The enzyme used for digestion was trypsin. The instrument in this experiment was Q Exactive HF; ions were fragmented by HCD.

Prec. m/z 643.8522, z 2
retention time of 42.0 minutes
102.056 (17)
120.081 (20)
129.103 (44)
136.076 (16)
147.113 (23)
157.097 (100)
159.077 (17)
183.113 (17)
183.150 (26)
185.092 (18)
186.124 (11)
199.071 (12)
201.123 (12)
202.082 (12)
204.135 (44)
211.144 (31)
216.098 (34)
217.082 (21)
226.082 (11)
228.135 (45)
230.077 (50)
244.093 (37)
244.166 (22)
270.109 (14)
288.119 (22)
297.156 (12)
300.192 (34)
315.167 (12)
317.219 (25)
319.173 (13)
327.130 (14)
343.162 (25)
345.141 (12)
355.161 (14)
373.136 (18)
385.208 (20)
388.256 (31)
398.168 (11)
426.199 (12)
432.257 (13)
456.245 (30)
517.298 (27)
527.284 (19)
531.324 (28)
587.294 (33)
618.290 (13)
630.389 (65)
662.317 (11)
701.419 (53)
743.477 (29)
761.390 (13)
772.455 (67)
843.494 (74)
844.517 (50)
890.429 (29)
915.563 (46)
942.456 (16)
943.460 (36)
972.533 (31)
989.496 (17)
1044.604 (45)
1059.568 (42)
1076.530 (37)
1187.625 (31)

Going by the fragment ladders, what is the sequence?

In neutral form, the 2+ precursor at m/z 643.8522 has a mass of 1285.690 Da.

y series, read from the C-terminus, beginning at water plus a proton (19.018):
y1 147.113: +128.095 = K
y2 204.135: +57.022 = G
y3 317.219: +113.084 = L/I
y4 388.256: +71.037 = A
y5 517.298: +129.042 = E
y6 630.389: +113.091 = L/I
y7 701.419: +71.030 = A
y8 772.455: +71.036 = A
y9 843.494: +71.039 = A
y10 972.533: +129.039 = E
y11 1059.568: +87.035 = S
y 1187.625: +128.057 = possibly Q, or A + G (order not shown)
Subtracting the last y ion from MH+: 99.07 = V

b ladder (N-terminus first), start = proton (1.007):
b 157.097: +156.090 = possibly R, or G + V (order not shown)
b 228.135: +71.038 = A
b 315.167: +87.032 = S

Across the two ladders, b 157.097 to the complement of y 1187.625: 57.02 = G

We match the spectrum to VGASEAAAIEAIGK, calculated mass 1285.688 Da. Telling L from I takes more than these masses.

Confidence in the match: almost certain, 99%
Peak labels:
mz,ion
147.113,y1
204.135,y2
317.219,y3
388.256,y4
517.298,y5
630.389,y6
701.419,y7
772.455,y8
843.494,y9
972.533,y10
1059.568,y11
1187.625,y13
157.097,b2
228.135,b3
315.167,b4
186.124,y2-H2O
300.192,y3-NH3
297.156,b4-H2O
426.199,b5-H2O
129.103,a2
159.077,internal AS
199.071,internal SE-H2O
216.098,internal GAS
217.082,internal SE
270.109,internal ASE-H2O
288.119,internal ASE
343.162,internal EAAA
345.141,internal GASE
385.208,internal AAIE
102.056,E immonium